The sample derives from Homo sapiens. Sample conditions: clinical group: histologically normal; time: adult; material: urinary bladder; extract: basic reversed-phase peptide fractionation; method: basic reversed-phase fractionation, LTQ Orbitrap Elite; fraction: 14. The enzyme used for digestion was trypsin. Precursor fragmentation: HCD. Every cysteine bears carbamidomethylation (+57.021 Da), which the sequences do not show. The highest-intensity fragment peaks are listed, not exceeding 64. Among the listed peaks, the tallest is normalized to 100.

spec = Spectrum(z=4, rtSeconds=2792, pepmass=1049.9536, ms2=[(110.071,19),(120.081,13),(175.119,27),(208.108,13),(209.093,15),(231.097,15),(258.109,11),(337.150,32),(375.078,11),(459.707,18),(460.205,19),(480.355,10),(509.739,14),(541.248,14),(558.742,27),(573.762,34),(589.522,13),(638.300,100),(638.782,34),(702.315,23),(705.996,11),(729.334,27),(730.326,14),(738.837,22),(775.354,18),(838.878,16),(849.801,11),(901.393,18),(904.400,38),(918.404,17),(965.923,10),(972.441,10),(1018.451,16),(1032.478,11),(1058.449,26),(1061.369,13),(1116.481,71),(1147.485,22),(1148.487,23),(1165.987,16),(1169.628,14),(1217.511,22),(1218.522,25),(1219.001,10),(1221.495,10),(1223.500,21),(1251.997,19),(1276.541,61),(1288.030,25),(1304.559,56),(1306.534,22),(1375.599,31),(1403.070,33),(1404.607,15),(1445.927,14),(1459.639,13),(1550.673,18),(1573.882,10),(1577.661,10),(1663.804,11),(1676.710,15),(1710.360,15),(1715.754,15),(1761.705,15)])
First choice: QPQENTTHVEEVTEAGDSEGEQ[+0.9840]SYFVSTPDEHPGGHDR (0.70) or QPQENTTHVEEVTEAGDSEGEQSYFVSTPDEHPGGHDR as its M+1 isotope (0.20)
A deamidated peptide is hard to tell from a heavier isotope of the unmodified one.
Protein: Synemin (SYNM, O15061)
Residues: 807-844
Species: Homo sapiens
Neutral mass: 4195.785 Da
Annotated peaks, taking the likeliest candidate: 175.119 [y1 +R] | 541.248 [y5] | 638.300 [y6 +P] | 775.354 [y7 +H] | 904.400 [y8 +E] | 1116.481 [y10 +PD] | 558.742 [y10(2+)] | 1217.511 [y11 +T] | 1304.559 [y12 +S] | 702.315 [y13(2+) +V] | 1550.673 [y14 +F] | 1058.449 [y19(2+)] | 1288.030 [y24(2+)] | 1403.070 [y26(2+) +TE] | 208.108 [b2-18] | 209.093 [b2-17] | 337.150 [b3-17] | 918.404 [b8-18] | 459.707 [b8-18(2+)] | 460.205 [b8-17(2+)] | 1018.451 [b9-17] | 509.739 [b9-17(2+)] | 1147.485 [b10-17] | 573.762 [b10-18(2+)] | 1276.541 [b11-17] | 638.782 [b11-17(2+)] | 1375.599 [b12-17] | 738.837 [b13-17(2+)] | 1676.710 [b15-17] | 838.878 [b15-17(2+)] | 231.097 [TE internal] | 258.109 [QE internal] | 110.071 [Imm-H] | 120.081 [Imm-F] | 1148.487 [b10-17+i] | 1218.522 [y11+i]